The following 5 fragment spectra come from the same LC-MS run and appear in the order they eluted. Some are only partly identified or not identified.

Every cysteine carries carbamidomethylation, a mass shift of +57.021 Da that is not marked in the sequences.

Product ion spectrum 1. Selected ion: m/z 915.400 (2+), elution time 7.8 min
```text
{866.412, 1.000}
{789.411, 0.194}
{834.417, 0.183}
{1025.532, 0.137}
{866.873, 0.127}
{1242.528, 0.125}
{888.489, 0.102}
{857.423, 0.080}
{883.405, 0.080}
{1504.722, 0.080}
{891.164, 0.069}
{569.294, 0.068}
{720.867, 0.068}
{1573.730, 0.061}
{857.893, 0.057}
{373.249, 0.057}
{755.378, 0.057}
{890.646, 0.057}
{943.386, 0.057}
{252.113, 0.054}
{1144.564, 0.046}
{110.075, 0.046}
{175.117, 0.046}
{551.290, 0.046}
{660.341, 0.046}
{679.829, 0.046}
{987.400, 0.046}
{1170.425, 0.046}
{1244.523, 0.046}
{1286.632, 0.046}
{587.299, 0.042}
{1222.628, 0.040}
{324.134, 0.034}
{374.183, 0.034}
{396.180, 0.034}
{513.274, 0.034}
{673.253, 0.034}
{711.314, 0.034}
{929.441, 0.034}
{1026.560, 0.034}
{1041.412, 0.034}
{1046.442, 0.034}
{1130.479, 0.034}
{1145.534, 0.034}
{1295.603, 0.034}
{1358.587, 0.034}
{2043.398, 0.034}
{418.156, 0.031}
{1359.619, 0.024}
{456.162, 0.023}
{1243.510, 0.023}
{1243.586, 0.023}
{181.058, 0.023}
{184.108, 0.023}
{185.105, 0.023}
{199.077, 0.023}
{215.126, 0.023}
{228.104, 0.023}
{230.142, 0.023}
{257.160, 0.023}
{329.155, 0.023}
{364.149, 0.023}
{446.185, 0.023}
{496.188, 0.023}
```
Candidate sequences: {"S[Phospho]ASFANM[Oxidation]HVEATDVVR": "55%", "SAS[Phospho]FANM[Oxidation]HVEATDVVR": "40%"}
Peak annotations (top candidate):
```text
{866.412, 1.000} (prec-H3PO4^2+)
{789.411, 0.194} (y7)
{834.417, 0.183} (none)
{1025.532, 0.137} (y9)
{866.873, 0.127} (none)
{1242.528, 0.125} (none)
{888.489, 0.102} (y8)
{857.423, 0.080} (none)
{883.405, 0.080} (prec-CH4SO^2+)
{1504.722, 0.080} (y13)
{891.164, 0.069} (none)
{569.294, 0.068} (none)
{720.867, 0.068} (none)
{1573.730, 0.061} (y14-H2O)
{857.893, 0.057} (none)
{373.249, 0.057} (y3)
{755.378, 0.057} (none)
{890.646, 0.057} (none)
{943.386, 0.057} (none)
{252.113, 0.054} (none)
{1144.564, 0.046} (none)
{110.075, 0.046} (none)
{175.117, 0.046} (y1)
{551.290, 0.046} (none)
{660.341, 0.046} (none)
{679.829, 0.046} (none)
{987.400, 0.046} (none)
{1170.425, 0.046} (b10)
{1244.523, 0.046} (b12-H3PO4)
{1286.632, 0.046} (y11)
{587.299, 0.042} (none)
{1222.628, 0.040} (none)
{324.134, 0.034} (none)
{374.183, 0.034} (none)
{396.180, 0.034} (none)
{513.274, 0.034} (y9^2+)
{673.253, 0.034} (none)
{711.314, 0.034} (none)
{929.441, 0.034} (none)
{1026.560, 0.034} (none)
{1041.412, 0.034} (none)
{1046.442, 0.034} (none)
{1130.479, 0.034} (none)
{1145.534, 0.034} (none)
{1295.603, 0.034} (none)
{1358.587, 0.034} (none)
{2043.398, 0.034} (none)
{418.156, 0.031} (none)
{1359.619, 0.024} (none)
{456.162, 0.023} (none)
{1243.510, 0.023} (none)
{1243.586, 0.023} (none)
{181.058, 0.023} (none)
{184.108, 0.023} (none)
{185.105, 0.023} (none)
{199.077, 0.023} (none)
{215.126, 0.023} (none)
{228.104, 0.023} (none)
{230.142, 0.023} (none)
{257.160, 0.023} (y2-NH3)
{329.155, 0.023} (none)
{364.149, 0.023} (none)
{446.185, 0.023} (none)
{496.188, 0.023} (none)
```

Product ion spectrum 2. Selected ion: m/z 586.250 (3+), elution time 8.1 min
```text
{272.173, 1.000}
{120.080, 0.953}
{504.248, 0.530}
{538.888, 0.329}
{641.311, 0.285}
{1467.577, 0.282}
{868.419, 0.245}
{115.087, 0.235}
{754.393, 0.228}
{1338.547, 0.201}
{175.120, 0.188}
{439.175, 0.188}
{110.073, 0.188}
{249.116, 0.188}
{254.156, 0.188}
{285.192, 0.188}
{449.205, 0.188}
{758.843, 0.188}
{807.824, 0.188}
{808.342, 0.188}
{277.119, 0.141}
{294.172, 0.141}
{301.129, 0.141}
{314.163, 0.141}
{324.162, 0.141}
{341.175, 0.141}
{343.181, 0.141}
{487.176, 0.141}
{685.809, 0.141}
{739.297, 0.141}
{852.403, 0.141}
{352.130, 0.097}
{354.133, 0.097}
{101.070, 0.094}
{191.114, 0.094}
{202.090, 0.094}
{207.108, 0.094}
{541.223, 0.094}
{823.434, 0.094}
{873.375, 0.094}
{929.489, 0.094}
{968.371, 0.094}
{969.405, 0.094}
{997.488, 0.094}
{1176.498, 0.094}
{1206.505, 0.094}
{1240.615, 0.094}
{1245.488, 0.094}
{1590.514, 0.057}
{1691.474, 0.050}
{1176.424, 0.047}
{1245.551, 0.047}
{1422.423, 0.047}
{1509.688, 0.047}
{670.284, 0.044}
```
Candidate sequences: {"AAFEDQENIHYS[Phospho]PR": "50%", "AAFEDQENLHYS[Phospho]PR": "50%"}
Peak annotations (top candidate):
```text
{272.173, 1.000} (y2)
{120.080, 0.953} (imm F)
{504.248, 0.530} (y4-H3PO4)
{538.888, 0.329} (none)
{641.311, 0.285} (y5-H3PO4)
{1467.577, 0.282} (y11)
{868.419, 0.245} (none)
{115.087, 0.235} (a2)
{754.393, 0.228} (y6-H3PO4)
{1338.547, 0.201} (y10)
{175.120, 0.188} (y1)
{439.175, 0.188} (y3)
{110.073, 0.188} (imm H)
{249.116, 0.188} (none)
{254.156, 0.188} (none)
{285.192, 0.188} (none)
{449.205, 0.188} (none)
{758.843, 0.188} (y12-H3PO4^2+)
{807.824, 0.188} (y12^2+)
{808.342, 0.188} (none)
{277.119, 0.141} (int. FE)
{294.172, 0.141} (none)
{301.129, 0.141} (int. HY)
{314.163, 0.141} (none)
{324.162, 0.141} (none)
{341.175, 0.141} (none)
{343.181, 0.141} (none)
{487.176, 0.141} (none)
{685.809, 0.141} (none)
{739.297, 0.141} (y5)
{852.403, 0.141} (none)
{352.130, 0.097} (none)
{354.133, 0.097} (none)
{101.070, 0.094} (imm Q)
{191.114, 0.094} (none)
{202.090, 0.094} (none)
{207.108, 0.094} (none)
{541.223, 0.094} (none)
{823.434, 0.094} (none)
{873.375, 0.094} (none)
{929.489, 0.094} (none)
{968.371, 0.094} (none)
{969.405, 0.094} (none)
{997.488, 0.094} (y8-H3PO4)
{1176.498, 0.094} (none)
{1206.505, 0.094} (y9-NH3)
{1240.615, 0.094} (none)
{1245.488, 0.094} (none)
{1590.514, 0.057} (none)
{1691.474, 0.050} (none)
{1176.424, 0.047} (none)
{1245.551, 0.047} (none)
{1422.423, 0.047} (none)
{1509.688, 0.047} (none)
{670.284, 0.044} (none)
```

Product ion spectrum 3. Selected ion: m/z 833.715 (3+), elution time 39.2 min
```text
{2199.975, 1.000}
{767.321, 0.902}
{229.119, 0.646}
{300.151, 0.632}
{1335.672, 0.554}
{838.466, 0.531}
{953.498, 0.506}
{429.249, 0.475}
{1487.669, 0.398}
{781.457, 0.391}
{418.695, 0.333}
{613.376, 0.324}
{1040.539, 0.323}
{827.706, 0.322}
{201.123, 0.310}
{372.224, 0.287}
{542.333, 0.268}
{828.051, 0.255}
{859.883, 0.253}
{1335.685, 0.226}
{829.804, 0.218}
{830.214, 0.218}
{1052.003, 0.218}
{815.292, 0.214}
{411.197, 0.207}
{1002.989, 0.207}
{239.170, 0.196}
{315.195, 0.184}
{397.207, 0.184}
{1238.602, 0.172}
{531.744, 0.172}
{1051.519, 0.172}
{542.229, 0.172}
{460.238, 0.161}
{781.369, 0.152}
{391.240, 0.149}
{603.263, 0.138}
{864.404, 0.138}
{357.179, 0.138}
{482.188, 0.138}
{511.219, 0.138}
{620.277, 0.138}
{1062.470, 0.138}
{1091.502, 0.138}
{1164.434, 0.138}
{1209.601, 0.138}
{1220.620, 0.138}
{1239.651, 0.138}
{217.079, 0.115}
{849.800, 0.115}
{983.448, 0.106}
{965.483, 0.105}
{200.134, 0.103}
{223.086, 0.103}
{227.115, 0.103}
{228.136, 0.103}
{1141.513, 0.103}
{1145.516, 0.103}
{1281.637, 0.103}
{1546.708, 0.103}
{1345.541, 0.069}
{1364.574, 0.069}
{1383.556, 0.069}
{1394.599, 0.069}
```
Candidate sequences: {"DLAPPTDASDT[Phospho]PPTSDGPAALGGPAK": "70%", "DLAPPTDAS[Phospho]DTPPTSDGPAALGGPAK": "25%"}
Peak annotations (top candidate):
```text
{2199.975, 1.000} (y23)
{767.321, 0.902} (none)
{229.119, 0.646} (b2)
{300.151, 0.632} (b3)
{1335.672, 0.554} (none)
{838.466, 0.531} (y10)
{953.498, 0.506} (y11)
{429.249, 0.475} (y5)
{1487.669, 0.398} (none)
{781.457, 0.391} (y9)
{418.695, 0.333} (none)
{613.376, 0.324} (y7)
{1040.539, 0.323} (y12)
{827.706, 0.322} (prec-H2O^3+)
{201.123, 0.310} (a2)
{372.224, 0.287} (y4)
{542.333, 0.268} (y6)
{828.051, 0.255} (prec-NH3^3+)
{859.883, 0.253} (y18^2+)
{1335.685, 0.226} (y15)
{829.804, 0.218} (none)
{830.214, 0.218} (none)
{1052.003, 0.218} (none)
{815.292, 0.214} (none)
{411.197, 0.207} (none)
{1002.989, 0.207} (y22-H3PO4^2+)
{239.170, 0.196} (none)
{315.195, 0.184} (none)
{397.207, 0.184} (b4)
{1238.602, 0.172} (none)
{531.744, 0.172} (none)
{1051.519, 0.172} (y23-H3PO4^2+)
{542.229, 0.172} (none)
{460.238, 0.161} (none)
{781.369, 0.152} (b8)
{391.240, 0.149} (none)
{603.263, 0.138} (none)
{864.404, 0.138} (none)
{357.179, 0.138} (none)
{482.188, 0.138} (none)
{511.219, 0.138} (none)
{620.277, 0.138} (none)
{1062.470, 0.138} (none)
{1091.502, 0.138} (y23-H2O^2+)
{1164.434, 0.138} (b11)
{1209.601, 0.138} (none)
{1220.620, 0.138} (y14-H2O)
{1239.651, 0.138} (none)
{217.079, 0.115} (none)
{849.800, 0.115} (none)
{983.448, 0.106} (b10)
{965.483, 0.105} (none)
{200.134, 0.103} (none)
{223.086, 0.103} (none)
{227.115, 0.103} (none)
{228.136, 0.103} (none)
{1141.513, 0.103} (none)
{1145.516, 0.103} (none)
{1281.637, 0.103} (none)
{1546.708, 0.103} (none)
{1345.541, 0.069} (none)
{1364.574, 0.069} (none)
{1383.556, 0.069} (none)
{1394.599, 0.069} (none)
```

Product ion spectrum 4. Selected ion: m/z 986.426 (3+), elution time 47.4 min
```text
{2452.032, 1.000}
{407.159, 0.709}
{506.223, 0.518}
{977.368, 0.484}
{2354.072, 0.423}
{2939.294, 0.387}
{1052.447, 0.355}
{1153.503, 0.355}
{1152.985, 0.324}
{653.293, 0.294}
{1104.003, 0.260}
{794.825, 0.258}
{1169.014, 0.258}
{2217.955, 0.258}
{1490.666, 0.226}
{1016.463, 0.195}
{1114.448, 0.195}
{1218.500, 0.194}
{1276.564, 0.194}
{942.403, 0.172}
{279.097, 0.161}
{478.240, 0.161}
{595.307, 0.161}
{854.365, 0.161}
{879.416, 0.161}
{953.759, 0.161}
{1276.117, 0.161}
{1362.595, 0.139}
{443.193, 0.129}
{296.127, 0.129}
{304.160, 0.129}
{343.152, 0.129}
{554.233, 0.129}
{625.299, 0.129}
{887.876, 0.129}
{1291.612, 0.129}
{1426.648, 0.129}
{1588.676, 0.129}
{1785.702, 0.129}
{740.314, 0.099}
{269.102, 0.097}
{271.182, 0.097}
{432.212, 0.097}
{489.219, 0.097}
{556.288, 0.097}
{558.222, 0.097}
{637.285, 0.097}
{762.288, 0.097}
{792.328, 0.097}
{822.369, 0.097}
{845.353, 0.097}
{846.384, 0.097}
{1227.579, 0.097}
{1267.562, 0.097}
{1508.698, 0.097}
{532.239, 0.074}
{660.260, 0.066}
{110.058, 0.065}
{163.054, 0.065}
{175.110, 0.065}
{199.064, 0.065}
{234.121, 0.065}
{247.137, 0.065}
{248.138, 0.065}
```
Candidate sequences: {"YDQVFSNSNQSVGAAFQHSQS[Phospho]YQER": "95%"}
Mods: phosphorylation on S21; Matched intensity: 60%; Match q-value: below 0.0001
Peak annotations:
```text
{2452.032, 1.000} (y21)
{407.159, 0.709} (b3)
{506.223, 0.518} (b4)
{977.368, 0.484} (y7)
{2354.072, 0.423} (y21-H3PO4)
{2939.294, 0.387} (none)
{1052.447, 0.355} (y18^2+)
{1153.503, 0.355} (none)
{1152.985, 0.324} (y20^2+)
{653.293, 0.294} (b5)
{1104.003, 0.260} (y20-H3PO4^2+)
{794.825, 0.258} (y13^2+)
{1169.014, 0.258} (none)
{2217.955, 0.258} (y19)
{1490.666, 0.226} (y13-H3PO4)
{1016.463, 0.195} (y8-H3PO4)
{1114.448, 0.195} (y8)
{1218.500, 0.194} (none)
{1276.564, 0.194} (none)
{942.403, 0.172} (none)
{279.097, 0.161} (b2)
{478.240, 0.161} (none)
{595.307, 0.161} (none)
{854.365, 0.161} (b7)
{879.416, 0.161} (none)
{953.759, 0.161} (prec-H3PO4^3+)
{1276.117, 0.161} (none)
{1362.595, 0.139} (y11-H3PO4)
{443.193, 0.129} (none)
{296.127, 0.129} (none)
{304.160, 0.129} (y2)
{343.152, 0.129} (none)
{554.233, 0.129} (none)
{625.299, 0.129} (a5)
{887.876, 0.129} (y15^2+)
{1291.612, 0.129} (none)
{1426.648, 0.129} (b13)
{1588.676, 0.129} (y13)
{1785.702, 0.129} (none)
{740.314, 0.099} (b6)
{269.102, 0.097} (none)
{271.182, 0.097} (none)
{432.212, 0.097} (y3)
{489.219, 0.097} (none)
{556.288, 0.097} (none)
{558.222, 0.097} (none)
{637.285, 0.097} (none)
{762.288, 0.097} (y5)
{792.328, 0.097} (none)
{822.369, 0.097} (none)
{845.353, 0.097} (none)
{846.384, 0.097} (none)
{1227.579, 0.097} (none)
{1267.562, 0.097} (y22-NH3^2+)
{1508.698, 0.097} (none)
{532.239, 0.074} (none)
{660.260, 0.066} (none)
{110.058, 0.065} (none)
{163.054, 0.065} (none)
{175.110, 0.065} (none)
{199.064, 0.065} (none)
{234.121, 0.065} (none)
{247.137, 0.065} (none)
{248.138, 0.065} (none)
```

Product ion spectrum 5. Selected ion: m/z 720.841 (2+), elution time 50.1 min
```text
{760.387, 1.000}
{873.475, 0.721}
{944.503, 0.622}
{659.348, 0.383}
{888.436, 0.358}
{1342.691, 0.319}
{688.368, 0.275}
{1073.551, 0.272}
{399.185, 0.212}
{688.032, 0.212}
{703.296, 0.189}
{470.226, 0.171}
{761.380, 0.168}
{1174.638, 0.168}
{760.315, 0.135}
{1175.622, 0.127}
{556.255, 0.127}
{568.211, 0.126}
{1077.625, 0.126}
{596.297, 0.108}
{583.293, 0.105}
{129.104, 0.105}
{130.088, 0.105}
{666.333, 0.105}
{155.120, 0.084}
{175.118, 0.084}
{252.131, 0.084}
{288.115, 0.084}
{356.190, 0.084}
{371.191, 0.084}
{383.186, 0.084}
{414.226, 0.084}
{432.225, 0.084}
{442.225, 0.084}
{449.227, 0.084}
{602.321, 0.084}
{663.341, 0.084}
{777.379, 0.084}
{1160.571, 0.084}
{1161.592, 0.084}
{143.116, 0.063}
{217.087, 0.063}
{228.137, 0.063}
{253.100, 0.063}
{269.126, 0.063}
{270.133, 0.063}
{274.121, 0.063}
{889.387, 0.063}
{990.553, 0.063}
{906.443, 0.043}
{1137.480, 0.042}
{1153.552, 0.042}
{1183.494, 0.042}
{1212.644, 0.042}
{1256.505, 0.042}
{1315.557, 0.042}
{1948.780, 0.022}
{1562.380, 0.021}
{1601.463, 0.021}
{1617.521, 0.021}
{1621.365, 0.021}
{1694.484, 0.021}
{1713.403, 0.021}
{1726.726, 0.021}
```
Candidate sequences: {"S[Phospho]LSEAITGAVQER": "98%"}
Mods: phosphorylation on S1; Matched intensity: 48%; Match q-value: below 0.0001
Peak annotations:
```text
{760.387, 1.000} (y7)
{873.475, 0.721} (y8)
{944.503, 0.622} (y9)
{659.348, 0.383} (y6)
{888.436, 0.358} (none)
{1342.691, 0.319} (none)
{688.368, 0.275} (none)
{1073.551, 0.272} (y10)
{399.185, 0.212} (b4-H3PO4)
{688.032, 0.212} (none)
{703.296, 0.189} (none)
{470.226, 0.171} (b5-H3PO4)
{761.380, 0.168} (none)
{1174.638, 0.168} (none)
{760.315, 0.135} (none)
{1175.622, 0.127} (none)
{556.255, 0.127} (none)
{568.211, 0.126} (b5)
{1077.625, 0.126} (none)
{596.297, 0.108} (none)
{583.293, 0.105} (b6-H3PO4)
{129.104, 0.105} (none)
{130.088, 0.105} (none)
{666.333, 0.105} (none)
{155.120, 0.084} (none)
{175.118, 0.084} (y1)
{252.131, 0.084} (none)
{288.115, 0.084} (int. SEA)
{356.190, 0.084} (int. GAVQ)
{371.191, 0.084} (none)
{383.186, 0.084} (none)
{414.226, 0.084} (none)
{432.225, 0.084} (y3)
{442.225, 0.084} (none)
{449.227, 0.084} (none)
{602.321, 0.084} (y5)
{663.341, 0.084} (none)
{777.379, 0.084} (none)
{1160.571, 0.084} (y11)
{1161.592, 0.084} (none)
{143.116, 0.063} (none)
{217.087, 0.063} (none)
{228.137, 0.063} (none)
{253.100, 0.063} (none)
{269.126, 0.063} (none)
{270.133, 0.063} (none)
{274.121, 0.063} (none)
{889.387, 0.063} (none)
{990.553, 0.063} (none)
{906.443, 0.043} (none)
{1137.480, 0.042} (none)
{1153.552, 0.042} (none)
{1183.494, 0.042} (none)
{1212.644, 0.042} (none)
{1256.505, 0.042} (none)
{1315.557, 0.042} (none)
{1948.780, 0.022} (none)
{1562.380, 0.021} (none)
{1601.463, 0.021} (none)
{1617.521, 0.021} (none)
{1621.365, 0.021} (none)
{1694.484, 0.021} (none)
{1713.403, 0.021} (none)
{1726.726, 0.021} (none)
```

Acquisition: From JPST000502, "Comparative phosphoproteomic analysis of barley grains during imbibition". The study asks how after-ripening, which reduces grain dormancy, changes phosphosignaling in barley embryos during water imbibition. Freshly harvested and after-ripened half-grains were imbibed for 0, 1, 3 and 10 h, and the phosphoproteomes of the dissected embryos were compared. The sample: organism: Hordeum vulgare; strain: Golden Promise; material: embryo; extract: phosphopeptide enrichment (HAMMOC, titania). Proteolysis was carried out with trypsin. The experiment used TripleTOF 5600 as its mass spectrometer.